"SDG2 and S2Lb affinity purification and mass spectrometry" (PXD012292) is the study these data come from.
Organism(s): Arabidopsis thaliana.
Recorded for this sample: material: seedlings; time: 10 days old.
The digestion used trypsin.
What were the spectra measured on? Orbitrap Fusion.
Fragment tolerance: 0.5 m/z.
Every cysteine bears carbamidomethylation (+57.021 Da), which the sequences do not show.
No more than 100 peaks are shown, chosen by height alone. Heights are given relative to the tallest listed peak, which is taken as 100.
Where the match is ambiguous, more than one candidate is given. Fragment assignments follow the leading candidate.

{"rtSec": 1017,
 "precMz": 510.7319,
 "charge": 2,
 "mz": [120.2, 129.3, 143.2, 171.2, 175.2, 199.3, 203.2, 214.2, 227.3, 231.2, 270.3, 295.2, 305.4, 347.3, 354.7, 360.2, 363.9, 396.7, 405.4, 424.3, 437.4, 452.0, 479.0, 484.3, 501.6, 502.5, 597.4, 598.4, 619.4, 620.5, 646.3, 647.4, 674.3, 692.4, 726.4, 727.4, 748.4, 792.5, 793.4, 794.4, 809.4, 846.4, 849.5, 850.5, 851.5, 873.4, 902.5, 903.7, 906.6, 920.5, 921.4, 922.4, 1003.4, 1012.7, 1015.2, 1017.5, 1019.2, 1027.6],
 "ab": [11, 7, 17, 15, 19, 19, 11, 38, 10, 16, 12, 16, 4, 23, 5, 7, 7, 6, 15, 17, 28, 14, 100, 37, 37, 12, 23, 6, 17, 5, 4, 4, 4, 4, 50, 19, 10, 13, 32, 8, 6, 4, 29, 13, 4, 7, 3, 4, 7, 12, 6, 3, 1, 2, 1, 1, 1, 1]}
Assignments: 175.2 is y1 +R; 347.3 is y3 +GD; 484.3 is y4 +H; 597.4 is y5 +L; 726.4 is y6 +E; 363.9 is y6++; 873.4 is y7 +M[+15.9949]; 437.4 is y7++; 295.2 is b2 +FM[+15.9949]; 424.3 is b3 +E; 674.3 is b5 +LH; 846.4 is b7 +GD; 354.7 is y6-H2O++; 646.3 is a5; 501.6 is precursor-H2O++; 598.4 is y5 13C; 727.4 is y6 13C
Best match: FM[+15.9949]ELHGDR
How sure: firm
Modified residues: oxidation on M2
Elemental formula: C43H65N13O14S
Precursor error: -0.2 ppm
Explained intensity: 38%
Bonds covered: 6 of 7
Residues whose order the peaks leave open: G6-D7